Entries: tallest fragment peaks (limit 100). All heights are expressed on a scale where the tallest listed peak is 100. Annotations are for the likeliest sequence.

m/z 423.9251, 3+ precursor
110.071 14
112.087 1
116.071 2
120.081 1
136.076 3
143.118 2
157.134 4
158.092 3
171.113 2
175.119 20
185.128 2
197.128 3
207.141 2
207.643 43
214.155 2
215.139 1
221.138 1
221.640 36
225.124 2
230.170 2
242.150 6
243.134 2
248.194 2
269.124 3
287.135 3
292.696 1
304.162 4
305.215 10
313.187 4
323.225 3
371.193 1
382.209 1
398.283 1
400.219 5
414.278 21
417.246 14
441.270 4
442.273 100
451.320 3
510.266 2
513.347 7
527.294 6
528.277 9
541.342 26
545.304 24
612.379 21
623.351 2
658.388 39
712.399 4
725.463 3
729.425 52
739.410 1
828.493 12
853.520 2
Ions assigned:
* 175.12 = y1
* 304.16 = y2
* 417.25 = y3
* 545.30 = y4
* 658.39 = y5
* 729.43 = y6
* 828.49 = y7
* 442.27 = b1
* 221.64 = b1^2
* 541.34 = b2
* 612.38 = b3
* 725.46 = b4
* 853.52 = b5
* 158.09 = y1-17
* 287.14 = y2-17
* 400.22 = y3-17
* 527.29 = y4-18
* 528.28 = y4-17
* 712.40 = y6-17
* 414.28 = a1
* 513.35 = a2
* 143.12 = int VA-28
* 157.13 = int AL-28
* 171.11 = int VA
* 185.13 = int AL
* 214.16 = int LQ-28
* 215.14 = int LE-28
* 225.12 = int LE-18
* 242.15 = int LQ
* 243.13 = int LE
* 313.19 = int ALQ
* 371.19 = int QLE
* 110.07 = Imm-H
* 112.09 = Imm-R-17
* 305.22 = intact tag
ID: (+304.21)-HVALQLER
Assignment confidence: 0.99
Not ruled out: none
Mods: a TMTpro tag on the N-terminus | Cleavages seen: 7 of 7 | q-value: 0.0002 | Residues whose order the peaks leave open: none

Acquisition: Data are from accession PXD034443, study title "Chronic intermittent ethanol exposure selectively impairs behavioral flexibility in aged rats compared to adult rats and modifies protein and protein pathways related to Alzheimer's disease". Species sampled: Rattus norvegicus. The sample: material: hippocampus; time: young adult (8 weeks old at start); tmt mix: ethanol gavage and water gavage rats; fraction: 2. The peptides result from digestion with trypsin. Instrument used: Q Exactive HF.